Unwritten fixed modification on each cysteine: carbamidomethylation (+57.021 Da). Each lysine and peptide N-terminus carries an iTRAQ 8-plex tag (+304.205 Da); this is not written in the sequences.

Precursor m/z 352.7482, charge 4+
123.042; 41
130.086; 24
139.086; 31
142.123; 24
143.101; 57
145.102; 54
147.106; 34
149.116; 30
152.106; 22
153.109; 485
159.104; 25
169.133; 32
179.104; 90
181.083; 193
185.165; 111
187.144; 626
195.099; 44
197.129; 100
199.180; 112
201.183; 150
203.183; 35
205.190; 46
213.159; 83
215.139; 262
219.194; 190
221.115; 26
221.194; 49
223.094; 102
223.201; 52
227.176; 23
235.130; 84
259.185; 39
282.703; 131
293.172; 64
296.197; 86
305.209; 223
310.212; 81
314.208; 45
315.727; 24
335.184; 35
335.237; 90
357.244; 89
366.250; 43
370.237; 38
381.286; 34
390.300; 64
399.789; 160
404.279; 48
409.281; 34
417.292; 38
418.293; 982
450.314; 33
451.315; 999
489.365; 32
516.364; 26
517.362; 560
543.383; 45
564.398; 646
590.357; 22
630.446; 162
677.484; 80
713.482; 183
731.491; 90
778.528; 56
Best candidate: IVLTIIK (99%)
Monoisotopic mass: 1406.9686 Da
Error: -3.5 ppm
Bonds covered: 6 of 6
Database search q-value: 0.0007
Taxon: Phaeodactylum tricornutum
Residues whose order the peaks leave open: none
What each peak is: 451.32: y1 +K | 564.40: y2 +I | 282.70: y2²⁺ | 677.48: y3 +I | 778.53: y4 +T | 418.29: b1 +I | 517.36: b2 +V | 630.45: b3 +L | 731.49: b4 +T | 713.48: b4-H2O | 390.30: a1 | 489.37: a2 | 185.17: internal VL-CO | 187.14: internal LT-CO | 197.13: internal LT-H2O | 199.18: internal II-CO | 213.16: internal VL | 215.14: internal LT | 227.18: internal II | 296.20: internal VLT-H2O | 314.21: internal VLT | 305.21: tag ion

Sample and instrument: The sample was obtained from Phaeodactylum tricornutum. Enzyme used for proteolysis: trypsin. Instrument for these spectra: LTQ Orbitrap Velos.